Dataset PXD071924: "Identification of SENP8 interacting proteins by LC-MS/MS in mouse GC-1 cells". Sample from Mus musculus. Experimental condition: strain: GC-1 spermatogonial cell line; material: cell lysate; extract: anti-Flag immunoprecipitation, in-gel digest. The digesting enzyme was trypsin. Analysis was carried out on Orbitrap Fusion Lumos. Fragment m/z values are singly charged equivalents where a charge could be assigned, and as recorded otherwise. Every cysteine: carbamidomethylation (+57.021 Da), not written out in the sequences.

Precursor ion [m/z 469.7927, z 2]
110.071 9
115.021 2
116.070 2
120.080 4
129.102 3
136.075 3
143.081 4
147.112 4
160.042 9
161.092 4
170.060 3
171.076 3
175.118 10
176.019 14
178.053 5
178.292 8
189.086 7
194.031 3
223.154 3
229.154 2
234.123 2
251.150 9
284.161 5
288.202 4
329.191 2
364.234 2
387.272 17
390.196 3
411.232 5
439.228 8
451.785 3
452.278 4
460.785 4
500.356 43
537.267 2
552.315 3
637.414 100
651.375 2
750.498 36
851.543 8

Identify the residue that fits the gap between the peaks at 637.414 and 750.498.
The gap comes to 113.084. The residue that fits is leucine or isoleucine (L/I), residue mass 113.084.

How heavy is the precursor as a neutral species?
937.571 Da, which is the difference m/z − 1.00728 multiplied by 2.

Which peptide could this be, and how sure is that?
* STLIVHLR [good]
* STLIHVLR [speculative]
The peaks leave doubt about the order of one residue pair.

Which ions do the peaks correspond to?
175.118: y_1; 288.202: y_2; 637.414: y_5; 750.498: y_6; 851.543: y_7; 189.086: b_2; 651.375: b_6; 171.076: b_2-H2O; 284.161: b_3-H2O; 161.092: a_2; 460.785: prec-H2O 2+; 223.154: internal HL-CO; 251.150: internal HL; 110.071: imm H

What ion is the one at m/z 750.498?
Ion y_6 is the peak at m/z 750.498: the last 6 residues (LIVHLR), charge 1+.

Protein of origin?
Zinc finger protein 334 (Zfp334, A2A4U6), residues 249 to 256.

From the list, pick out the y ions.
y1, y2, y5, y6 and y7.

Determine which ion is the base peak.
m/z 637.414 is labelled y_5, which refers to the last 5 residues (IVHLR), charge 1+.